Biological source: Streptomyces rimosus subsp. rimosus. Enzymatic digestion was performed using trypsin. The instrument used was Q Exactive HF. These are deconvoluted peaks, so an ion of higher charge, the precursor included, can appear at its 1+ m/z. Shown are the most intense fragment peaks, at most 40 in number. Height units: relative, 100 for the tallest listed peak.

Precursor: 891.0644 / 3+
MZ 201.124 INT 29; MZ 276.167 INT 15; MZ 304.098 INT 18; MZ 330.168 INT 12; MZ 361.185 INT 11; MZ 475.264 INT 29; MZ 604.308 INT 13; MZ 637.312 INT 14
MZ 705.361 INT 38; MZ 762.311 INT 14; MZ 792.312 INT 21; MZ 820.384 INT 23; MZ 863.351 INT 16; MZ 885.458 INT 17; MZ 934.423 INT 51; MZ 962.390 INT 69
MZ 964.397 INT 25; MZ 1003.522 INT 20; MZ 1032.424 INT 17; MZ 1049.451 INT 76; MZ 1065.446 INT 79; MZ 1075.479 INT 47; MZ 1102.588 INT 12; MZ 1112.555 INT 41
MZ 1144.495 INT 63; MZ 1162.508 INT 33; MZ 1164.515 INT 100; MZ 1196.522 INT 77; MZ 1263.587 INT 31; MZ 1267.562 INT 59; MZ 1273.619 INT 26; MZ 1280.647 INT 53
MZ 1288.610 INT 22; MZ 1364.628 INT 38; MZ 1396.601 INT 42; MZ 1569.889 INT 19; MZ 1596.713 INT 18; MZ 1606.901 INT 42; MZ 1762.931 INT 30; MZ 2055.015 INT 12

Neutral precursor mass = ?
The m/z less the proton mass (1.00728), all multiplied by 3, is 2670.171 Da.

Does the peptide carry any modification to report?
Yes, specifically carbamidomethylation on C2.

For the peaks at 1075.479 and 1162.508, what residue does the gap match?
It works out to 87.029, which fits serine (S) (residue mass 87.032).

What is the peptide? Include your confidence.
KC(cam)EESGAEAISIEAFDNDTEAQTR
Match probability: 99%
Alternatives: none

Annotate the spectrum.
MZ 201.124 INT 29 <int IS>; MZ 276.167 INT 15 <y2>; MZ 304.098 INT 18 <unassigned>; MZ 330.168 INT 12 <int SIE>; MZ 361.185 INT 11 <unassigned>; MZ 475.264 INT 29 <y4>; MZ 604.308 INT 13 <y5>; MZ 637.312 INT 14 <unassigned>
MZ 705.361 INT 38 <y6>; MZ 762.311 INT 14 <b7>; MZ 792.312 INT 21 <unassigned>; MZ 820.384 INT 23 <y7>; MZ 863.351 INT 16 <unassigned>; MZ 885.458 INT 17 <unassigned>; MZ 934.423 INT 51 <y8>; MZ 962.390 INT 69 <b9>
MZ 964.397 INT 25 <unassigned>; MZ 1003.522 INT 20 <unassigned>; MZ 1032.424 INT 17 <y9-NH3>; MZ 1049.451 INT 76 <y9>; MZ 1065.446 INT 79 <unassigned>; MZ 1075.479 INT 47 <b10>; MZ 1102.588 INT 12 <unassigned>; MZ 1112.555 INT 41 <unassigned>
MZ 1144.495 INT 63 <b11-H2O>; MZ 1162.508 INT 33 <b11>; MZ 1164.515 INT 100 <unassigned>; MZ 1196.522 INT 77 <y10>; MZ 1263.587 INT 31 <unassigned>; MZ 1267.562 INT 59 <y11>; MZ 1273.619 INT 26 <unassigned>; MZ 1280.647 INT 53 <unassigned>
MZ 1288.610 INT 22 <unassigned>; MZ 1364.628 INT 38 <unassigned>; MZ 1396.601 INT 42 <y12>; MZ 1569.889 INT 19 <unassigned>; MZ 1596.713 INT 18 <y14>; MZ 1606.901 INT 42 <unassigned>; MZ 1762.931 INT 30 <unassigned>; MZ 2055.015 INT 12 <unassigned>

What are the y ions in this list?
y2, y4, y5, y6, y7, y8, y9, y10, y11, y12 and y14.

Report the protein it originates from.
Glutamine-binding periplasmic protein (glnH4, A0ABY3YZ41), residues 208 to 231.